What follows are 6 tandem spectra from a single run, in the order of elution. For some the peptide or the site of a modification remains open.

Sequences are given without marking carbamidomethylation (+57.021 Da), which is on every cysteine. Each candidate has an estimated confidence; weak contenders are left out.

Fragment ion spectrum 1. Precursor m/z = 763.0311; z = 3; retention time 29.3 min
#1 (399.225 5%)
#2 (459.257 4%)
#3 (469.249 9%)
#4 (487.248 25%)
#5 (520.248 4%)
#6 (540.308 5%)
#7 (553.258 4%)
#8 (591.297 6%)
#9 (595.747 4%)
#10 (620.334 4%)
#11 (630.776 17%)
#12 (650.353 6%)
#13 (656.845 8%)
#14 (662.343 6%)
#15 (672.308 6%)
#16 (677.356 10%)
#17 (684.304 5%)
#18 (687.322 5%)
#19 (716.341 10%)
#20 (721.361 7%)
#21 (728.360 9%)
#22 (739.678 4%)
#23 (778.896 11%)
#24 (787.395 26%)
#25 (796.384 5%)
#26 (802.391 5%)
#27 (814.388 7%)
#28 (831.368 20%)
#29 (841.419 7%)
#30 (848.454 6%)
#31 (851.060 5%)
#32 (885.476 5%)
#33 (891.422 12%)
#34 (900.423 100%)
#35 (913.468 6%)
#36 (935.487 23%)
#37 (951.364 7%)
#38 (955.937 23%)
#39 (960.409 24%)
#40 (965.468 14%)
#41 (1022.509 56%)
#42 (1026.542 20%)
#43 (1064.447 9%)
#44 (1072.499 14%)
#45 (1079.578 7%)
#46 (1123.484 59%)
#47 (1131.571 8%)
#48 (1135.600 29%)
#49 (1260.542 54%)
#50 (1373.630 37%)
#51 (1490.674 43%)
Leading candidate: AASKEPETVLHYEFMQDYK at M+1 [99%]
Chemical formula: C103H152N24O33S | Bond coverage: 10 of 18 | Measured neutral mass: 2286.071 Da (M+1 peak)
What each peak is: a5+ (459.26); b5-H2O+ (469.25); b5+ (487.25); int. PETVL (540.31); y4+ (553.26); y9++ (630.78); y5+ (684.30); y10++ (687.32); b13++ (728.36); b8-H2O+ (796.38); b8+ (814.39); y6+ (831.37); a9+ (885.48); y14-H2O++ (891.42); y14++ (900.42); b9+ (913.47); y15-H2O++ (955.94); y7+ (960.41); b10+ (1026.54); y17++ (1072.50); y8+ (1123.48); y9+ (1260.54); y10+ (1373.63)

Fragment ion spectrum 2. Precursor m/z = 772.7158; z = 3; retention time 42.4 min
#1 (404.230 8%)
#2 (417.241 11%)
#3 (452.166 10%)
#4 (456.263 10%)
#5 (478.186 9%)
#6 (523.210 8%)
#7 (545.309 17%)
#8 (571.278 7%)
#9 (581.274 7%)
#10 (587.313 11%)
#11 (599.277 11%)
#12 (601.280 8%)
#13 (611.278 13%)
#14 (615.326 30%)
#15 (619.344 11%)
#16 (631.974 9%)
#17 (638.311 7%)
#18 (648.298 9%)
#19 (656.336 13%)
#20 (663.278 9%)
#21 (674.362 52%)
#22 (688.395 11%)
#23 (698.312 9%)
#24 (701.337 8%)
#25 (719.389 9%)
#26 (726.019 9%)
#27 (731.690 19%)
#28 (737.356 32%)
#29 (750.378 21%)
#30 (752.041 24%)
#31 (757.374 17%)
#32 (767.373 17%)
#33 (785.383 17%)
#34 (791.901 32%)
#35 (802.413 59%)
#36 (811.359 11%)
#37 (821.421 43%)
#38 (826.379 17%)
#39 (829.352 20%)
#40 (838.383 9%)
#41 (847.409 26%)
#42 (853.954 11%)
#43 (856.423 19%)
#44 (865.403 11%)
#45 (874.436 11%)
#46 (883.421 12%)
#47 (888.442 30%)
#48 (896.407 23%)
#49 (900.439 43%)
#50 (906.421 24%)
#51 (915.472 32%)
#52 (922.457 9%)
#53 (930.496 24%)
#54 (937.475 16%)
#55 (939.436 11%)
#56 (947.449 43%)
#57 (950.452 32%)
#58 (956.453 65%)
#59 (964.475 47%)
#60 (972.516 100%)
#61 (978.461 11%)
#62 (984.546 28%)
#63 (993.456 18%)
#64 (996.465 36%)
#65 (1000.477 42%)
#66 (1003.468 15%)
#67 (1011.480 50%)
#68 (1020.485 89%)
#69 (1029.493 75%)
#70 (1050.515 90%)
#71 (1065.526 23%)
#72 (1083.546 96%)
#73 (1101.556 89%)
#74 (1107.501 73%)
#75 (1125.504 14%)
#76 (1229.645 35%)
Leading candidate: TLTAEAESFLKEGIQEQLER + an aluminium ion in place of three protons (+23.958 Da) (site open) [40%]
Measured neutral mass: 2315.126 Da
What each peak is: y3+ (417.24); y4+ (545.31); b6+ (587.31); y10++ (615.33); y5-H2O+ (656.34); b13++ (701.34); y6-NH3+ (785.38); y6+ (802.41); y14-H2O++ (856.42); y14++ (865.40); y7+ (915.47); b17++ (950.45); y16-H2O++ (956.45); y8+ (972.52); y9-H2O+ (1083.55); y9+ (1101.56); y10+ (1229.65)

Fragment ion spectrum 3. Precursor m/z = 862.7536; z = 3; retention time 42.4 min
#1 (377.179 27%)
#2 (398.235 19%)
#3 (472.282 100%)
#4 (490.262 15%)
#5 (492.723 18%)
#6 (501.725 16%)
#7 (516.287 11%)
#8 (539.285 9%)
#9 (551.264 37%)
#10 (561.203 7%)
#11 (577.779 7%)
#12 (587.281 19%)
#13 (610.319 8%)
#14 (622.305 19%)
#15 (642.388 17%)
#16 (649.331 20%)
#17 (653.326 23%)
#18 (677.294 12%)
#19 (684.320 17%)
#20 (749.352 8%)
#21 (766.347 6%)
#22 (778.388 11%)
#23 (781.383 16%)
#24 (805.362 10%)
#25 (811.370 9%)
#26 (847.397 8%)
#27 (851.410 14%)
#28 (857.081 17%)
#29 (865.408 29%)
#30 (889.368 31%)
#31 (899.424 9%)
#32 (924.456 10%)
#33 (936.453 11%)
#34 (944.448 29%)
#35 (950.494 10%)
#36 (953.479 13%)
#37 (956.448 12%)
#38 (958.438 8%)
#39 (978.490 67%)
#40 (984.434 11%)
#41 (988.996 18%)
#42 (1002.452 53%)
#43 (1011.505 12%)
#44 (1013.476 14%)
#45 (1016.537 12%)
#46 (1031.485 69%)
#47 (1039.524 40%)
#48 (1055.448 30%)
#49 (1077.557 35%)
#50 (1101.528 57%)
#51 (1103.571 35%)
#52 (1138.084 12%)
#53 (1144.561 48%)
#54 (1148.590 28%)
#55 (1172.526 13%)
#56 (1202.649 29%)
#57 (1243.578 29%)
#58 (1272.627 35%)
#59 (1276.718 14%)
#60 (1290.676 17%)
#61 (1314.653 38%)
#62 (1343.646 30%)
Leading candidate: LRYTDESLVAAAQLSYQYISDR with an aluminium ion in place of three protons (+23.958 Da) (unlocalised) [90%]
Measured neutral mass: 2585.239 Da
What each peak is: y3+ (377.18); y4+ (490.26); b8-H2O++ (492.72); b8++ (501.73); b4-H2O+ (516.29); b9++ (551.26); b10-H2O++ (577.78); b11++ (622.31); b5+ (649.33); y5+ (653.33); b14++ (778.39); y6+ (781.38); precursor-NH3+++ (857.08); b7+ (889.37); y7+ (944.45); b8-H2O+ (984.43); b8+ (1002.45); y8-H2O+ (1013.48); y8+ (1031.49); b9+ (1101.53); y9+ (1144.56); b11+ (1243.58); y10+ (1272.63); y11+ (1343.65)

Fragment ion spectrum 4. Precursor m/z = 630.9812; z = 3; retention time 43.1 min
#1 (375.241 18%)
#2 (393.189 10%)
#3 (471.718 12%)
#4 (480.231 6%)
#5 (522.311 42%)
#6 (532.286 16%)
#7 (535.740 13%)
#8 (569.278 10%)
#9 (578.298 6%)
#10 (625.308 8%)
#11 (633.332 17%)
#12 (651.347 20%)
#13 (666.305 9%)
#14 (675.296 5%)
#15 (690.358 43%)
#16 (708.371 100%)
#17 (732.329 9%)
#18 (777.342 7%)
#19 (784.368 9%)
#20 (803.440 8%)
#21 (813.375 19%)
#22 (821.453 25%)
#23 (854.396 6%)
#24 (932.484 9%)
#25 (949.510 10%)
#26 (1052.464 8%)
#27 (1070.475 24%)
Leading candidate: GLVEKDFEQIGEFLSR plus an aluminium ion in place of three protons (+23.958 Da), site not determined [90%]
Measured neutral mass: 1889.922 Da
What each peak is: y3+ (375.24); b8++ (471.72); y4+ (522.31); b9++ (535.74); precursor-NH3+++ (625.31); y5-H2O+ (633.33); y5+ (651.35); b6+ (666.31); y6-H2O+ (690.36); y6+ (708.37); y7-H2O+ (803.44); b7+ (813.38); y7+ (821.45); y8-NH3+ (932.48); y8+ (949.51); b9-H2O+ (1052.46); b9+ (1070.48)

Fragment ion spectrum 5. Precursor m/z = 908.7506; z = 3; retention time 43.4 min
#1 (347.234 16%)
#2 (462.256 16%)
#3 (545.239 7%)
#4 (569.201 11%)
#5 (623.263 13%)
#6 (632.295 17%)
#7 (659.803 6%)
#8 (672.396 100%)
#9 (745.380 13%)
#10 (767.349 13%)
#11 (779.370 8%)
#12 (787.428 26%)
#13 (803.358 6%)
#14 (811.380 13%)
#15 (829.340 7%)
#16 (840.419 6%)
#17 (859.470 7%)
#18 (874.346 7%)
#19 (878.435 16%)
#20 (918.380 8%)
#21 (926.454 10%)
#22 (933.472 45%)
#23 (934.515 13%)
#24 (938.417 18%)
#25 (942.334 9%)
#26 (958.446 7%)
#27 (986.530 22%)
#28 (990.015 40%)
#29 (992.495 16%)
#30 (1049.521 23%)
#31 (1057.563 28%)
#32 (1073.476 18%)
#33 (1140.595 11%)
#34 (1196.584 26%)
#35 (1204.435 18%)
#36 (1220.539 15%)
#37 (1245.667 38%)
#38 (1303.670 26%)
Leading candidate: LFIQTMDPADEDKFDFDPLDVTK plus an aluminium ion in place of three protons (+23.958 Da), site not determined [40%]
Measured neutral mass: 2723.230 Da
What each peak is: y3+ (347.23); y4+ (462.26); y6+ (672.40); y7+ (811.38); y16++ (938.42); y8+ (958.45); y9+ (1073.48); y10+ (1220.54)

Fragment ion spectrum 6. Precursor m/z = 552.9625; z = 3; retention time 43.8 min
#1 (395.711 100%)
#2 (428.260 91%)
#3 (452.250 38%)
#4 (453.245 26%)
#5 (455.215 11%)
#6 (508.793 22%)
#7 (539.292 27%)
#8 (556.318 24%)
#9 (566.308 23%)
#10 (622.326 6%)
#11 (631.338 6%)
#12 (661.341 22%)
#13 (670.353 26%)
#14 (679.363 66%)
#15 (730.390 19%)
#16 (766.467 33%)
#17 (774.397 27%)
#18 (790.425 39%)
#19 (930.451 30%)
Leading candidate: LKQWFSLIDATTFS [85%]
Chemical formula: C79H117N17O22 | Bond coverage: 6 of 13 | Measured neutral mass: 1655.866 Da | Specificity: one end was not made by the enzyme
What each peak is: b6++ (395.71); b7++ (452.25); y4+ (455.22); b8++ (508.79); b4-NH3+ (539.29); b4+ (556.32); b9++ (566.31); b6+ (790.43)

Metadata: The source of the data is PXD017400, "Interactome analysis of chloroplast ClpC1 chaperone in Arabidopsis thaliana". organism=Arabidopsis thaliana. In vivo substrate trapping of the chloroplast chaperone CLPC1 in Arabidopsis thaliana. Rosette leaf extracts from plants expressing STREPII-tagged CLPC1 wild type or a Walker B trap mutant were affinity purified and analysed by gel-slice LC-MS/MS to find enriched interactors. The proteins were cleaved with trypsin. Source instrument: Q Exactive.